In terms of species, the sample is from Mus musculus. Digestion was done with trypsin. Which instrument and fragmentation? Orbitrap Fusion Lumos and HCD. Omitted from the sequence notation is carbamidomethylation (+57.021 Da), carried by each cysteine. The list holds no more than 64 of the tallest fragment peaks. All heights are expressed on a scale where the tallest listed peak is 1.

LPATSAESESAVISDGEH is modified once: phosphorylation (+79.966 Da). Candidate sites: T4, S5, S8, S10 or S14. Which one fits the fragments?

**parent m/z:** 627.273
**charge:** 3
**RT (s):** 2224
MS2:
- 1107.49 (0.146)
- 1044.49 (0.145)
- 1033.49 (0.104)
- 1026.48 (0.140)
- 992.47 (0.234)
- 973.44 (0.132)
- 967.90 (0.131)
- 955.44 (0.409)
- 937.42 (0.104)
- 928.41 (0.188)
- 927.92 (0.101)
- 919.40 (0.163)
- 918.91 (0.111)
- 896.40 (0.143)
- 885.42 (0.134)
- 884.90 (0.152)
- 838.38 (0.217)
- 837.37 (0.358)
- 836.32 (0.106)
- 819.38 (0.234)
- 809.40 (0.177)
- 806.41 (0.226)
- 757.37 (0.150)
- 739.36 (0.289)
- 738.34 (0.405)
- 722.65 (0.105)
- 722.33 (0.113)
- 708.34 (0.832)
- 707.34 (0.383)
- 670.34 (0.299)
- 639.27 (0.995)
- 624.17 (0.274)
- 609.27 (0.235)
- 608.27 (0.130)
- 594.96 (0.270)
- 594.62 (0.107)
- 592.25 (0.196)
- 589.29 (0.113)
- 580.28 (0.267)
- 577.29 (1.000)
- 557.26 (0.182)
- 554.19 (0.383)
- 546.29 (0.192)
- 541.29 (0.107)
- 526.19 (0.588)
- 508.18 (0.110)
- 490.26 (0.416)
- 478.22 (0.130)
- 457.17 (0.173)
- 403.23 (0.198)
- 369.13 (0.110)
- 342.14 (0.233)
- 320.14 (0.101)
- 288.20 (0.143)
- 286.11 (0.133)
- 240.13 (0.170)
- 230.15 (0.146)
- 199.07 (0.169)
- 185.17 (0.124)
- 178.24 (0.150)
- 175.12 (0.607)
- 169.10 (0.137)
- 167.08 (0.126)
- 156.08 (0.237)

Modified at S14: LPATSAESESAVIS[Phospho]DGEH. Judged by y5 at 624.17, b10 at 973.44 and b11 at 1044.49, the fit is to S14 and not to S10. Modification at S14 explains y5 at 624.17, b8 at 757.37 and b11 at 1044.49; modification at S8 does not. With the modification on S14 there is a fit to y5 at 624.17, b7 at 670.34 and b8 at 757.37; with it on S5 there is not.

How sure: firm
Annotated peaks: y1 156.08, y3 342.14, y4 457.17, y5 624.17, y6^2 369.13, y7 836.32, b6 541.29, b7 670.34, b8 757.37, b10 973.44, b11 1044.49, y5-H3PO4 526.19, y6-H3PO4 639.27, y6-H3PO4^2 320.14, y7-H3PO4 738.34, y9-H3PO4 896.40, b8-H2O 739.36, b10-H2O 955.44, b11-H2O 1026.48, precursor-H3PO4^3 594.62